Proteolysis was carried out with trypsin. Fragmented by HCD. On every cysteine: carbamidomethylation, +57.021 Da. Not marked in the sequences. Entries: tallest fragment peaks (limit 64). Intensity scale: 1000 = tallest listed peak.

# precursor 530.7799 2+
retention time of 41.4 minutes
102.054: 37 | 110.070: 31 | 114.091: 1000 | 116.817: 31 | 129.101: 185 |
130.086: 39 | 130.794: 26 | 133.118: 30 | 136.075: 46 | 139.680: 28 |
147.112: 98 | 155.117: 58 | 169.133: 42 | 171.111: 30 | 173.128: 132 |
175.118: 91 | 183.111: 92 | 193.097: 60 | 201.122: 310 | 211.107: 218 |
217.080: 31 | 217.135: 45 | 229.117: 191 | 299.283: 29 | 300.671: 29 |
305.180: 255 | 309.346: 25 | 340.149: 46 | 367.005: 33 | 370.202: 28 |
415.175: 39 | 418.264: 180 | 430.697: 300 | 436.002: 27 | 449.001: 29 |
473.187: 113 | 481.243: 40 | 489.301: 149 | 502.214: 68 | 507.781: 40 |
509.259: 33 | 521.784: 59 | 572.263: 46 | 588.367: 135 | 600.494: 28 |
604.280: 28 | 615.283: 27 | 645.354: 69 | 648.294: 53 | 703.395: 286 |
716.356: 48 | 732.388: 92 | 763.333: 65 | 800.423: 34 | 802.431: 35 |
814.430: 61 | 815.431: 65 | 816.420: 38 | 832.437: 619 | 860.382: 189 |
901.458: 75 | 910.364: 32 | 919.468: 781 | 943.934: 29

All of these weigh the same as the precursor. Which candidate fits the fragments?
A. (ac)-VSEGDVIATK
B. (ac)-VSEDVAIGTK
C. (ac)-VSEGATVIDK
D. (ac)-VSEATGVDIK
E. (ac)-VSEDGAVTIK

B, i.e. (ac)-VSEDVAIGTK.

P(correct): 0.99
Ions assigned: imm. E = 102.05 | a1 = 114.09 | y1-H2O = 129.10 | y1-NH3 = 130.09 | y1 = 147.11 | int. VA = 171.11 | a2 = 201.12 | b2-H2O = 211.11 | int. SE = 217.08 | b2 = 229.12 | y3 = 305.18 | b3-H2O = 340.15 | y4 = 418.26 | b4 = 473.19 | y5 = 489.30 | y6 = 588.37 | y7 = 703.40 | y8-H2O = 814.43 | y8 = 832.44 | y9-H2O = 901.46 | y9 = 919.47